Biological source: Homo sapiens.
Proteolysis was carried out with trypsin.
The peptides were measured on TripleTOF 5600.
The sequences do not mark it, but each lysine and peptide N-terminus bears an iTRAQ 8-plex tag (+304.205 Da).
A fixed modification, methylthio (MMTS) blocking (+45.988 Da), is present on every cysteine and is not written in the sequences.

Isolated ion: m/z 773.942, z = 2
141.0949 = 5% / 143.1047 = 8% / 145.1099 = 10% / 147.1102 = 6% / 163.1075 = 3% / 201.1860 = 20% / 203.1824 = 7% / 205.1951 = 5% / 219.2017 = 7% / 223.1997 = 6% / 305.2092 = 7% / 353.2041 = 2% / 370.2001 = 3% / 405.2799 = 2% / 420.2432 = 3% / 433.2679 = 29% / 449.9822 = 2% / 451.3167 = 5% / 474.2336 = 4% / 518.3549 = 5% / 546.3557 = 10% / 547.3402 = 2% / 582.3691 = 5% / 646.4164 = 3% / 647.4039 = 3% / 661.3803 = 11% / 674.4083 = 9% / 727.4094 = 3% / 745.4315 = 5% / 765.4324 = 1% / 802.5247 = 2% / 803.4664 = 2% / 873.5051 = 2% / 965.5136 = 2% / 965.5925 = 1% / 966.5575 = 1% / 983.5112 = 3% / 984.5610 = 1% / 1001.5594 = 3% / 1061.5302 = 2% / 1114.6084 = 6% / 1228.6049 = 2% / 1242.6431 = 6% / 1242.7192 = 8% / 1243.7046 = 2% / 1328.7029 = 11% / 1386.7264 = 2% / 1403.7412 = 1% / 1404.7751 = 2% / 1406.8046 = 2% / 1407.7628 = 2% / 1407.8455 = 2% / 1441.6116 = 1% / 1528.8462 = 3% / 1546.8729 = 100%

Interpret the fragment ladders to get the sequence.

Precursor (2+) at m/z 773.942: neutral mass 1545.869 Da.

y ladder as read from the C-terminus, with water plus a proton (19.018) as the base:
y1 451.3167: +432.2989 = K(+304.21)
y2 582.3691: +131.0524 = M
y3 745.4315: +163.0624 = Y
From the end of the y ladder to the whole peptide (MH+): 801.45 = an unresolved gap

b series, N-terminal residue first, counted from a proton (1.007):
b1 433.2679: +432.2606 = Q with the terminal +304.21
b2 546.3557: +113.0878 = L/I
b3 674.4083: +128.0526 = Q

From b 674.4083, y 745.4315 and the neutral mass: 128.04 = Q

The peptide QIQQYMK is the match, with a theoretical mass of 1545.880 Da. The steps do not tell L from I, so the letters chosen there are not shown by the ladders.

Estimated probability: 99%
Ions assigned:
ion	m/z
cleaved tag	305.21
a1	405.28
b1	433.27
y1	451.32
a2	518.35
b2	546.36
y2	582.37
a3	646.42
b3	674.41
y3-H2O	727.41
y3	745.43
precursor-NH3++	765.43
y6	1114.61
precursor	1546.87